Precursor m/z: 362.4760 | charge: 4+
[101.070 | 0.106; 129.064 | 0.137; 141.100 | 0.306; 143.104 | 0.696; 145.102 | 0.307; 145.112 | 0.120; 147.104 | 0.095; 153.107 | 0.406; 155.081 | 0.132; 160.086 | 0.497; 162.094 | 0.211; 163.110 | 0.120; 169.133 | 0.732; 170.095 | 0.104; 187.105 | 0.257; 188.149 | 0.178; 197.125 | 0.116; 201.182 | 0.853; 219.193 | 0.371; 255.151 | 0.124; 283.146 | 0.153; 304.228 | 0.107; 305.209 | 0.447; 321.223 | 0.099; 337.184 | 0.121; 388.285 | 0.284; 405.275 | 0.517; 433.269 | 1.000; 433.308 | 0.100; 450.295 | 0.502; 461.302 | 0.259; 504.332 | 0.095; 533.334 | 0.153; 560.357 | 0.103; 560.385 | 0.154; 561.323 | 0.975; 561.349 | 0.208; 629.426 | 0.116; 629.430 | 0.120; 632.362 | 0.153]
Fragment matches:
mz,ion
433.269,b2
561.323,b3
405.275,a2
187.105,y2
533.334,a3
632.362,b4
629.430,int PVK[iTRAQ8plex]
101.070,immonium Q
Sequence: [iTRAQ8plex]-GAQAPVK[iTRAQ8plex]AP (0.95)
Elemental formula: C51[13C]14H111N17[15N]2O17; Precursor error: -4.6 ppm; Intensity explained: 28%; Bond coverage: 4 of 8; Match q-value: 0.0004; Measured neutral mass: 1445.875 Da; Residues whose order the peaks leave open: G1-A2, P5-K7, A8-P9

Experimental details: Sample source (organism): Mus musculus. Proteins were cut into peptides with trypsin. These spectra were measured on TripleTOF 5600.